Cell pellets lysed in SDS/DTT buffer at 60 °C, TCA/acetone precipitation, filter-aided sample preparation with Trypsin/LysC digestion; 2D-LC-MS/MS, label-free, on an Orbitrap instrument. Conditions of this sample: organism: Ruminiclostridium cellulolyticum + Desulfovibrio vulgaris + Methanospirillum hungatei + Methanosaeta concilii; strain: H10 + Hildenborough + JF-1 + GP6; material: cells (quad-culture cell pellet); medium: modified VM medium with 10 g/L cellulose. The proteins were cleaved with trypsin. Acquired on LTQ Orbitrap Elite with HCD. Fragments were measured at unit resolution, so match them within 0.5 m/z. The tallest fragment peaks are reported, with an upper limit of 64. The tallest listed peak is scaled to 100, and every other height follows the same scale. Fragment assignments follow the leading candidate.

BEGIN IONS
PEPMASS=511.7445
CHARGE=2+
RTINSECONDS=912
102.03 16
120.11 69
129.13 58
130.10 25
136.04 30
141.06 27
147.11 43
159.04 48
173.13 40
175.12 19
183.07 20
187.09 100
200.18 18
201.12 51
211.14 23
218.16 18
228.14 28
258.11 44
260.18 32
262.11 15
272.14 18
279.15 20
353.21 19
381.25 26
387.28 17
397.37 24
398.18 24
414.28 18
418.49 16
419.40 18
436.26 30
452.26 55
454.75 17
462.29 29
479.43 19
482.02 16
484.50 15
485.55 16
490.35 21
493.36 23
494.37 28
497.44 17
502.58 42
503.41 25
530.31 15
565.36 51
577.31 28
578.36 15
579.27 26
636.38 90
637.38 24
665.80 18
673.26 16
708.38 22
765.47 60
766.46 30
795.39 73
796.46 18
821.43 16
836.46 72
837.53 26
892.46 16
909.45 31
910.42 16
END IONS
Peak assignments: 795.39: y7, 129.13: y1-H2O, 147.11: y1, 502.58: precursor-H2O^2, 260.18: y2, 909.45: y8, 462.29: y4, 228.14: b2, 577.31: y5, 211.14: b2-NH3, 708.38: y6, 796.46: y7 M+1, 200.18: a2, 910.42: y8 M+1
ID: LNSMDSDIK, 0.99
Chemical formula: C41H71N11O17S
Error: -0.6 ppm
Matched intensity: 24%
Bonds covered: 7 of 8
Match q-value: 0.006
Source protein: Ribose ABC transporter permease component (Ccel_0821, B8I8G6)
Location: 12-20
Species: Ruminiclostridium cellulolyticum